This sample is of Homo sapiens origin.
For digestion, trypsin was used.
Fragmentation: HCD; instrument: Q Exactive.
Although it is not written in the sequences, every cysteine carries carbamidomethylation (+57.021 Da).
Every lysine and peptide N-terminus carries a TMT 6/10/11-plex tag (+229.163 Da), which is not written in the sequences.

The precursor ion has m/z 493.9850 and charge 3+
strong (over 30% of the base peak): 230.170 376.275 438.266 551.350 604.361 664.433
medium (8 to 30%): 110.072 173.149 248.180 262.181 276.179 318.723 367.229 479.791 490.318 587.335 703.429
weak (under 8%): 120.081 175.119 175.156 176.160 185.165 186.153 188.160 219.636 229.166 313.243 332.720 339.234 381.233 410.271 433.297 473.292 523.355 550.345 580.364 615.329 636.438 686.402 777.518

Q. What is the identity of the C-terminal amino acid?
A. Lysine (K).

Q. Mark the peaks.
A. y1 at 376.275 | y2 at 490.318 | y3 at 604.361 | y4 at 703.429 | b1 at 367.229 | b2 at 438.266 | b2^2+ at 219.636 | b3 at 551.350 | b3^2+ at 276.179 | b4 at 664.433 | b4^2+ at 332.720 | b5 at 777.518 | y2-NH3 at 473.292 | y3-NH3 at 587.335 | y4-NH3 at 686.402 | a1 at 339.234 | a2 at 410.271 | a3 at 523.355 | a4 at 636.438 | imm H at 110.072 | tag ion at 230.170

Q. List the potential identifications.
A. HALILVNNK
Conf.: firm

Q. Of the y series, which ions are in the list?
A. y1, y2, y3 and y4.

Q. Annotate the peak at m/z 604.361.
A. The m/z 604.361 peak is y3, meaning the last 3 residues (NNK), charge 1+.

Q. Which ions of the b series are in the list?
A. b1, b2, b3, b4 and b5.